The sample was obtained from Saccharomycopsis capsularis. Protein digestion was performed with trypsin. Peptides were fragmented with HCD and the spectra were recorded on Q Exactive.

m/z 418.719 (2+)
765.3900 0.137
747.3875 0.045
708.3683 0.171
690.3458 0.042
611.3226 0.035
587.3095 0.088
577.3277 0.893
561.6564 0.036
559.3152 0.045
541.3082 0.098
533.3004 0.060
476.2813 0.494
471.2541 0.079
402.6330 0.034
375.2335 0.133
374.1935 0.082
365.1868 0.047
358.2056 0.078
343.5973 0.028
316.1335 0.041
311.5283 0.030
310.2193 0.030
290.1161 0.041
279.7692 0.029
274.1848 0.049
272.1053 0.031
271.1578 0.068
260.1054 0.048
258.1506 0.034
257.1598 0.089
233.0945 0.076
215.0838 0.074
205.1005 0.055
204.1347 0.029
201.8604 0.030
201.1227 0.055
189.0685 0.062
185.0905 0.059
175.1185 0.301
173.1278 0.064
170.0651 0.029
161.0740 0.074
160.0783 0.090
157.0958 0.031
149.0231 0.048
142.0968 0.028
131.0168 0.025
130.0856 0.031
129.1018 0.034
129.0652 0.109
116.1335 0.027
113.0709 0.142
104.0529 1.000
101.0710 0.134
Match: AGMTTTVR
Estimated confidence: near certain
Competing matches: none
Modifications: none | Molecular formula: C33H61N11O12S | Theoretical neutral mass: 835.4222 Da | Explained intensity: 75% | Source protein: Large ribosomal subunit protein uL3 (DASC09_044400, A0AAV5QS49) | Residues: 51-58 | Observed mass: 835.423 Da
Assigned peaks: a2 at 101.0710, immonium M at 104.0529, b2 at 129.0652, internal GM-CO at 161.0740, internal TV-CO at 173.1278, y1 at 175.1185, internal GM at 189.0685, internal TV at 201.1227, internal MT-CO at 205.1005, internal MT-H2O at 215.0838, internal MT at 233.0945, y2-NH3 at 257.1598, b3 at 260.1054, internal GMT-H2O at 272.1053, y2 at 274.1848, internal GMT at 290.1161, y3-NH3 at 358.2056, y7-H2O++ at 374.1935, y3 at 375.2335, y4 at 476.2813, y5-H2O at 559.3152, y5 at 577.3277, y6 at 708.3683, y7 at 765.3900